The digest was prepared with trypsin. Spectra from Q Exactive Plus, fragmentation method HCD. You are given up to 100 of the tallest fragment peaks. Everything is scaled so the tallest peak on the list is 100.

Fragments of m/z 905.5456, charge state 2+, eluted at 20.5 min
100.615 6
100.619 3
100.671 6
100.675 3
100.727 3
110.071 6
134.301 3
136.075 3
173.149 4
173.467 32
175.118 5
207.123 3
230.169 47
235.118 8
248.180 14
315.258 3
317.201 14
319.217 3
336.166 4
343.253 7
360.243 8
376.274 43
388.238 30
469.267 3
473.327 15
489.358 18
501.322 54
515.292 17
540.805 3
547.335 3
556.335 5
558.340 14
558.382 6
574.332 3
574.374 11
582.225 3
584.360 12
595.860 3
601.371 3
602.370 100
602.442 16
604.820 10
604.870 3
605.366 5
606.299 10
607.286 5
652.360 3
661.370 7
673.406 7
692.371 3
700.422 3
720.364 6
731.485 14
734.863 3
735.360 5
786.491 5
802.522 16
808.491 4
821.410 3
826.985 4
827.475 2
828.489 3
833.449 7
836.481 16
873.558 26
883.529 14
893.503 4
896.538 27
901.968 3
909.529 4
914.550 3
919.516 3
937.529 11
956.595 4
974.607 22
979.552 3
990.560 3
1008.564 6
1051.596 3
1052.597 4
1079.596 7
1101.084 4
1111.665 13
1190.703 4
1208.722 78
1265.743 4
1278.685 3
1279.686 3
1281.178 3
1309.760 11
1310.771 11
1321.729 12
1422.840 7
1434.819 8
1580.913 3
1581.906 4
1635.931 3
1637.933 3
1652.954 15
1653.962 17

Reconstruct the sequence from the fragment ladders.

The precursor ion at m/z 905.5456 carries charge 2+, so its neutral mass is 1809.077 Da.

y ions in order from the C-terminus, measured from water plus a proton (19.018):
y1 376.274: +357.256 = K(+229.16)
y2 489.358: +113.084 = L/I
y3 602.442: +113.084 = L/I
y4 731.485: +129.043 = E
y5 802.522: +71.037 = A
y6 873.558: +71.036 = A
y7 974.607: +101.049 = T
y8 1111.665: +137.058 = H
y9 1208.722: +97.057 = P
y10 1309.760: +101.038 = T
y11 1422.840: +113.080 = L/I
From the final y ion to the full peptide (MH+): 387.24 = maybe A + S, or G + T, after taking off the terminal +229.16; order not shown

b series, read from the N-terminus, starting from a proton (1.007):
b1 317.201: +316.194 = S with the terminal +229.16
b2 388.238: +71.037 = A
b3 501.322: +113.084 = L/I
b4 602.370: +101.048 = T
b6 836.481: +234.111 = maybe A + Y, or F + S, or H + P; order not shown
b7 937.529: +101.048 = T
b8 1008.564: +71.035 = A
b9 1079.596: +71.032 = A
b11 1321.729: +242.133 = maybe E + L/I; order not shown
b12 1434.819: +113.090 = L/I
What is left from the last b ion to MH+ less water: 357.25 = K(+229.16)

The matched peptide is (tmt)-SALTPHTAAELIK(tmt), calculated mass 1809.077 Da. The mass differences alone cannot distinguish L from I.

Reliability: 99%
Matched peaks:
imm. H	110.071
internal PH-CO	207.123
tag ion	230.169
internal PH	235.118
b(1)	317.201
internal TPH	336.166
a(2)	360.243
y(1)	376.274
b(2)	388.238
b(7)++	469.267
a(3)	473.327
y(2)	489.358
b(3)	501.322
y(8)-H2O++	547.335
y(8)++	556.335
a(4)	574.374
b(4)-H2O	584.360
y(9)-H2O++	595.860
b(4)	602.370
y(3)	602.442
b(10)++	604.820
internal PHTAAE	607.286
b(11)-H2O++	652.360
b(11)++	661.370
y(4)	731.485
y(5)	802.522
b(6)	836.481
y(6)	873.558
p-H2O++	896.538
a(7)	909.529
b(7)-H2O	919.516
b(7)	937.529
y(7)-H2O	956.595
y(7)	974.607
b(8)-H2O	990.560
b(8)	1008.564
b(9)	1079.596
y(8)	1111.665
y(9)-H2O	1190.703
y(9)	1208.722
y(10)	1309.760
y(10) isotope	1310.771
b(11)	1321.729
y(11)	1422.840
b(12)	1434.819